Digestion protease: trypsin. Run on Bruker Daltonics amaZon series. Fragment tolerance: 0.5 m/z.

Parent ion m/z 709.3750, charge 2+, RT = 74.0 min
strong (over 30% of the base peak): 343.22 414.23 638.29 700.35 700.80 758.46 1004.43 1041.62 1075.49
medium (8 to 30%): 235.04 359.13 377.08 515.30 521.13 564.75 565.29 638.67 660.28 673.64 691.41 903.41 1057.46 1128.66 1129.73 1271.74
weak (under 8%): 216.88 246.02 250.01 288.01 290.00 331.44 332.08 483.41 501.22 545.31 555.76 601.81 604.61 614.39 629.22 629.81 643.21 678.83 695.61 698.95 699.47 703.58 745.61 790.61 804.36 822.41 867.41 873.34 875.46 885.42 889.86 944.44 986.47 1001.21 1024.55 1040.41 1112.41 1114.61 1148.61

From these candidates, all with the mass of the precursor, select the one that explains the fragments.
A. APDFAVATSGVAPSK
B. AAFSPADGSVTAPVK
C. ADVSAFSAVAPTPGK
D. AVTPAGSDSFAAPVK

Final answer: B, AAFSPADGSVTAPVK. Matched b and y fragment ions: 4 for A, 23 for B, 3 for C and 8 for D.

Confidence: confident
Assigned peaks:
ion	m/z
y2	246.02
y3	343.22
y4	414.23
y5	515.30
y6	614.39
y8	758.46
y10	944.44
y11	1041.62
y11++	521.13
y12	1128.66
y12++	564.75
y13++	638.29
y14++	673.64
b3	290.00
b4	377.08
b6	545.31
b7	660.28
b9	804.36
b10	903.41
b11	1004.43
b12	1075.49
b14	1271.74
y11-NH3	1024.55
b4-H2O	359.13
b10-H2O	885.42
b11-H2O	986.47
b12-H2O	1057.46
a10	875.46
precursor-H2O++	700.35
y12 isotope	1129.73